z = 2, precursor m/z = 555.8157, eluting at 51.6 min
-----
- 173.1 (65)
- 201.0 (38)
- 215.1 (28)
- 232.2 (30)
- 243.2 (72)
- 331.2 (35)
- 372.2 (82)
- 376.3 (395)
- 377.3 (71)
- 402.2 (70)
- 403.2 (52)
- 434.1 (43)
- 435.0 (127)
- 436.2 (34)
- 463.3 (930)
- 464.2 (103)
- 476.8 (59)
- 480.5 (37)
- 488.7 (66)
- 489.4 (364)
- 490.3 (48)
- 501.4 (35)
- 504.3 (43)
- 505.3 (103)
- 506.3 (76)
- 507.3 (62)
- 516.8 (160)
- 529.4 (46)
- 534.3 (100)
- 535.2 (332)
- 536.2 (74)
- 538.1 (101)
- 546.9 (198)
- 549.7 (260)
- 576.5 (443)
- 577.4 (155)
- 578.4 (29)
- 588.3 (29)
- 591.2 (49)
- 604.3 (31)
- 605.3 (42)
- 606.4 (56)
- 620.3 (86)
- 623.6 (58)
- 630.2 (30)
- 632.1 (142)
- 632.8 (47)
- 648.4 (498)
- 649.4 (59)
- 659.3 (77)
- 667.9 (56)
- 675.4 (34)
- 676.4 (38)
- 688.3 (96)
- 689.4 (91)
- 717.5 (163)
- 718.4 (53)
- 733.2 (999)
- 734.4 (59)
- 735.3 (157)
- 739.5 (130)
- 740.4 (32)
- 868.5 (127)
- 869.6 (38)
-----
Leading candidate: IEEYISK[+229.1629]
Assignment confidence: 95%
Runners-up: none in contention
Elemental formula: C48[13C]4H84N9[15N]O16
Theoretical neutral mass: 1109.6171 Da
Mass error: -0.3 ppm
Explained intensity: 50%
Explained peaks: 376.3: y1, 463.3: y2, 576.5: y3, 739.5: y4, 868.5: y5, 435.0: y5²⁺, 243.2: b2, 372.2: b3, 535.2: b4, 648.4: b5, 735.3: b6, 215.1: a2, 620.3: a5, 546.9: precursor-H2O²⁺, 377.3: y1 isotope, 464.2: y2 isotope, 536.2: b4 isotope, 577.4: y3 isotope, 649.4: b5 isotope, 740.4: y4 isotope, 869.6: y5 isotope

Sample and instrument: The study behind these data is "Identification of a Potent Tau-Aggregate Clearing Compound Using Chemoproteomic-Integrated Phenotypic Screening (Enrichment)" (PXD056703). Biological source: Homo sapiens. Chemoproteomic target identification for a tau-aggregate clearing compound: SH-SY5Y cells were treated with photoaffinity/alkyne probe compounds with or without excess competitor compound, and probe-labelled proteins were enriched and quantified by TMT multiplexing. The study aims to find the protein targets (e.g. ER thioredoxin-domain proteins) that mediate tau aggregate clearance. Experimental condition: strain: SH-SY5Y; material: cell lysate; extract: streptavidin enrichment of probe-labelled proteins. The digesting enzyme was trypsin. Instrument: Orbitrap Fusion Lumos; fragmentation: CID. Fragment masses are of low resolution, good to about 0.5 m/z.